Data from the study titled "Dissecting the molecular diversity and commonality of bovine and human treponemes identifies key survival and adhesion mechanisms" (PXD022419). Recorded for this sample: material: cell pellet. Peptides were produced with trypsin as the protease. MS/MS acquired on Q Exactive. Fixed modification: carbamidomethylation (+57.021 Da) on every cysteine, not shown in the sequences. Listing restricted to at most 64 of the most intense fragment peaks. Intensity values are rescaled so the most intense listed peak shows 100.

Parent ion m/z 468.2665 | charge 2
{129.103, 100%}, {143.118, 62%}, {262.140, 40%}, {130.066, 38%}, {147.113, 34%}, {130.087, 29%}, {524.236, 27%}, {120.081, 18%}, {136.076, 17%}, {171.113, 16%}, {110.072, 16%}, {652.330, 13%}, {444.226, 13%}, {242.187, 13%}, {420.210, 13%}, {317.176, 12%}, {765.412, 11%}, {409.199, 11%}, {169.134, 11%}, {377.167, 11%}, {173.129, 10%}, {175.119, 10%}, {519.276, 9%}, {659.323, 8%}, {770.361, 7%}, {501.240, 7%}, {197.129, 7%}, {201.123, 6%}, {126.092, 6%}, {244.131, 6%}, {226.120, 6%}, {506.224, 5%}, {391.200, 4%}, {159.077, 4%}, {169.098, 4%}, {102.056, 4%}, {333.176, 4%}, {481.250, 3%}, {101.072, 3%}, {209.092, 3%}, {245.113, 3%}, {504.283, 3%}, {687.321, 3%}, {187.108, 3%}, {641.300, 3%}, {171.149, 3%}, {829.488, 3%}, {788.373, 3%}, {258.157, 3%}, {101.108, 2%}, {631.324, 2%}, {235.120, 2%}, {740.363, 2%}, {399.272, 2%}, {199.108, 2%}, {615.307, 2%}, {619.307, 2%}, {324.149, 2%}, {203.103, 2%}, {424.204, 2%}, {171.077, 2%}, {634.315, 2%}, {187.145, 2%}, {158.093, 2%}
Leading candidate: GILKFDDK
Estimated confidence: 99%
Also possible: -
Chemical formula: C43H70N10O13 | Precursor error: +6.5 ppm | Matched intensity: 59% | Bond coverage: 6 of 7 | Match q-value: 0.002 | Neutral mass: 934.518 Da | Order taken from the database: G1-I2
Fragment assignments:
{129.103, 100%} = y1-H2O, {143.118, 62%} = a2, {262.140, 40%} = y2, {130.066, 38%} = unassigned, {147.113, 34%} = y1, {130.087, 29%} = y1-NH3, {524.236, 27%} = y4, {120.081, 18%} = Imm-F, {136.076, 17%} = unassigned, {171.113, 16%} = b2, {110.072, 16%} = unassigned, {652.330, 13%} = y5, {444.226, 13%} = unassigned, {242.187, 13%} = internal LK, {420.210, 13%} = unassigned, {317.176, 12%} = unassigned, {765.412, 11%} = y6, {409.199, 11%} = unassigned, {169.134, 11%} = unassigned, {377.167, 11%} = y3, {173.129, 10%} = unassigned, {175.119, 10%} = unassigned, {519.276, 9%} = unassigned, {659.323, 8%} = unassigned, {770.361, 7%} = unassigned, {501.240, 7%} = unassigned, {197.129, 7%} = unassigned, {201.123, 6%} = unassigned, {126.092, 6%} = unassigned, {244.131, 6%} = y2-H2O, {226.120, 6%} = unassigned, {506.224, 5%} = y4-H2O, {391.200, 4%} = internal KFD, {159.077, 4%} = unassigned, {169.098, 4%} = unassigned, {102.056, 4%} = unassigned, {333.176, 4%} = unassigned, {481.250, 3%} = unassigned, {101.072, 3%} = unassigned, {209.092, 3%} = unassigned, {245.113, 3%} = y2-NH3, {504.283, 3%} = internal LKFD, {687.321, 3%} = unassigned, {187.108, 3%} = unassigned, {641.300, 3%} = unassigned, {171.149, 3%} = unassigned, {829.488, 3%} = unassigned, {788.373, 3%} = unassigned, {258.157, 3%} = unassigned, {101.108, 2%} = Imm-K, {631.324, 2%} = unassigned, {235.120, 2%} = unassigned, {740.363, 2%} = unassigned, {399.272, 2%} = unassigned, {199.108, 2%} = unassigned, {615.307, 2%} = unassigned, {619.307, 2%} = unassigned, {324.149, 2%} = unassigned, {203.103, 2%} = unassigned, {424.204, 2%} = unassigned, {171.077, 2%} = unassigned, {634.315, 2%} = y5-H2O, {187.145, 2%} = unassigned, {158.093, 2%} = unassigned
Looks chimeric with: TRADGWTVVSADK (3+, m/z 469.24): 258.157 b2 | 333.176 y3 | 420.210 y4 | 501.240 b5 | 519.276 y5 | 687.321 b6 | 788.373 b7